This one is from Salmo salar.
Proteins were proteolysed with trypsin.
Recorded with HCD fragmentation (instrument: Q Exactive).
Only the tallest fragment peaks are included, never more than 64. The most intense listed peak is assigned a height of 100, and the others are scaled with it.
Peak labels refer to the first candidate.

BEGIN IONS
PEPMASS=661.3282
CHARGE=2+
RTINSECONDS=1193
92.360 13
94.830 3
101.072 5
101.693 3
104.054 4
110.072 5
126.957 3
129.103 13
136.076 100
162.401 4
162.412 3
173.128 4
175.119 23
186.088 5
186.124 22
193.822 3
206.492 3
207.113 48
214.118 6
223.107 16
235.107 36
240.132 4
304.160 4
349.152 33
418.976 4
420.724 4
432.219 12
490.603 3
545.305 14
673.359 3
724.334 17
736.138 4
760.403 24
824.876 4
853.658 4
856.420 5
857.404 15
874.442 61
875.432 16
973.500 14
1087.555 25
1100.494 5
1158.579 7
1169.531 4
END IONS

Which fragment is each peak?
mz,ion
175.12,y1
304.16,y2
432.22,y3
545.31,y4
673.36,y5
760.40,y6
874.44,y7
973.50,y8
1087.56,y9
1158.58,y10
235.11,b2
349.15,b3
856.42,y7-H2O
857.40,y7-NH3
207.11,a2
186.09,int. AN
186.12,int. NV-CO
214.12,int. NV
101.07,Imm-Q
136.08,Imm-Y

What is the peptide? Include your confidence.
1) YANVNSQLQER (prob. 99%)

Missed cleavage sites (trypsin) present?
The peptide contains none.

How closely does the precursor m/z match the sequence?
The theoretical value, m/z 661.3284, yields a relative error of -0.3 ppm.